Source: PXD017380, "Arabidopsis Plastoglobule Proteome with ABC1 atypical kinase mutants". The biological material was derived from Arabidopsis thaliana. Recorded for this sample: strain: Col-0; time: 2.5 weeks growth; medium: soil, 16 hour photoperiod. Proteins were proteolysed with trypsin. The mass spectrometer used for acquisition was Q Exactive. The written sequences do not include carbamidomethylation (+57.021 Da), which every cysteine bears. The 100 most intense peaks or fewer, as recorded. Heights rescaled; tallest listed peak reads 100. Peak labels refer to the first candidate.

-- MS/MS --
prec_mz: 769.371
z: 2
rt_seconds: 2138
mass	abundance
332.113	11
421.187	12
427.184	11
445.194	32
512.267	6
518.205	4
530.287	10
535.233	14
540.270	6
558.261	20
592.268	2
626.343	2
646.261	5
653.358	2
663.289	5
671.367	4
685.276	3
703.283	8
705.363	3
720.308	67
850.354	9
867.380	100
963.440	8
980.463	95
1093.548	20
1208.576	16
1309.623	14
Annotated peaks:
y_4 421.187
y_5 +N 535.233
y_6 +Q 663.289
y_7 +G 720.308
y_8 +F 867.380
y_9 +L 980.463
y_10 +I 1093.548
y_11 +D 1208.576
y_12 +T 1309.623
b_4 445.194
b_6 +IL 671.367
y_5-NH3 518.205
y_6-NH3 646.261
y_7-NH3 703.283
y_8-NH3 850.354
y_9-NH3 963.440
b_4-H2O 427.184
b_5-H2O 540.270
b_6-H2O 653.358
ID: LDTDILFGQNGGCK
Probability: 99%
PTMs: only the fixed ones
Molecular formula: C65H104N18O23S
Explained intensity: 88%
Bond coverage: 9 of 13
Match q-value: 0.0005